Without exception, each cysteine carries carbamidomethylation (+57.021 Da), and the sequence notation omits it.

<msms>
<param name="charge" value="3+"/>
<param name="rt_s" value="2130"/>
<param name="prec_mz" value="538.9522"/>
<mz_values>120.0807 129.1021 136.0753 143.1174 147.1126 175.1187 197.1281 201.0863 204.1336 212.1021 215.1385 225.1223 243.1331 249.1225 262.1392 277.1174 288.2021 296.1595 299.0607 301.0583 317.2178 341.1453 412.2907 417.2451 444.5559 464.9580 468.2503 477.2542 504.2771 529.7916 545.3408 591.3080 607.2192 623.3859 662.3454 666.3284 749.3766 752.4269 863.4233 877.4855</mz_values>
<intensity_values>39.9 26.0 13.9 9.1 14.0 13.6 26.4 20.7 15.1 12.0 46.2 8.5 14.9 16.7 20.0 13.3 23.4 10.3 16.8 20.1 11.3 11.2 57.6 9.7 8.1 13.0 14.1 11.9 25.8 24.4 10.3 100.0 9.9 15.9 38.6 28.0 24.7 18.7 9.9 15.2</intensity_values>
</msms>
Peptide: KGLLPNENSASSELR
Assignment confidence: 99%
Chemical formula: C67H115N21O25
Theoretical neutral mass: 1613.8373 Da
Intensity explained: 56%
Cleavages seen: 10 of 14
Neutral mass: 1613.835 Da
Identified fragments:
- 175.1187: y1
- 288.2021: y2
- 417.2451: y3
- 504.2771: y4
- 591.3080: y5
- 296.1595: y5²⁺
- 662.3454: y6
- 749.3766: y7
- 863.4233: y8
- 412.2907: b4
- 623.3859: b6
- 752.4269: b7
- 477.2542: b9²⁺
- 468.2503: b9-H2O²⁺
- 212.1021: int. PN
- 215.1385: int. EL-CO
- 225.1223: int. EL-H2O
- 243.1331: int. EL
- 341.1453: int. PNE

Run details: Taxonomy: Homo sapiens. Fragment ions were generated by HCD.